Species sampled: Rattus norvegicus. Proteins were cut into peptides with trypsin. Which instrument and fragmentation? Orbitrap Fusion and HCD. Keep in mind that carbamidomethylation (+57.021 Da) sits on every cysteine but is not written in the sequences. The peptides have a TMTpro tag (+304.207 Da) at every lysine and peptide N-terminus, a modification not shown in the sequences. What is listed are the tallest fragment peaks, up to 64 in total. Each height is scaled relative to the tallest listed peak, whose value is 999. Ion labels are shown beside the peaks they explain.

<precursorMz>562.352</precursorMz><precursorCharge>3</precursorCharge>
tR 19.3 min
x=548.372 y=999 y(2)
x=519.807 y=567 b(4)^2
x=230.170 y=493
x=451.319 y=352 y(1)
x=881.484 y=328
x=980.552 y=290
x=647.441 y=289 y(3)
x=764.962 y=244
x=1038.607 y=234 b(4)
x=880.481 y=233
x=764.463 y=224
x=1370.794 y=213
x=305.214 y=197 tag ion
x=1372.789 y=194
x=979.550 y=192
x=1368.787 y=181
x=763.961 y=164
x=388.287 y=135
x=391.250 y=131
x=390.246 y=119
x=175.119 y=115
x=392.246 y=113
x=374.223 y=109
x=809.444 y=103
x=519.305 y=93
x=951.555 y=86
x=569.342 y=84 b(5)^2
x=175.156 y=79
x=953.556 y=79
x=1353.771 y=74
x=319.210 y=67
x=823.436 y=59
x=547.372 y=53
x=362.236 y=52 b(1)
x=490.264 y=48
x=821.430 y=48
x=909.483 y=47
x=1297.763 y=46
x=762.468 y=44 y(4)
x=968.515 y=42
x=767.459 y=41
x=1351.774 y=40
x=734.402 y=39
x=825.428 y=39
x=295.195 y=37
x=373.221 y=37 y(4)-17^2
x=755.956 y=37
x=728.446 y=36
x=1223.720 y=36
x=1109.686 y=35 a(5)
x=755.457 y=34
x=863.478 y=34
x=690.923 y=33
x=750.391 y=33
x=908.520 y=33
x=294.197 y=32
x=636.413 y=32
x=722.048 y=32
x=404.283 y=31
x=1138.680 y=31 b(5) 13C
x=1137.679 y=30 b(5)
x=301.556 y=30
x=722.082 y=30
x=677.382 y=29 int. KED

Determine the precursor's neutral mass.
1684.034 Da, which is the difference m/z − 1.00728 multiplied by 3.

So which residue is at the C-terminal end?
Lysine, symbol K.

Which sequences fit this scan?
GKEDVPK [0.98]

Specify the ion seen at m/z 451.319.
That peak, m/z 451.319, is y(1): the last residue (K), charge 1+.

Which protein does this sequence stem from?
Ankyrin 2 (Ank2, F1M5N3), residues 1756 to 1762; it is shared, with other genes numbering 1.

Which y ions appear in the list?
y1, y2, y3 and y4.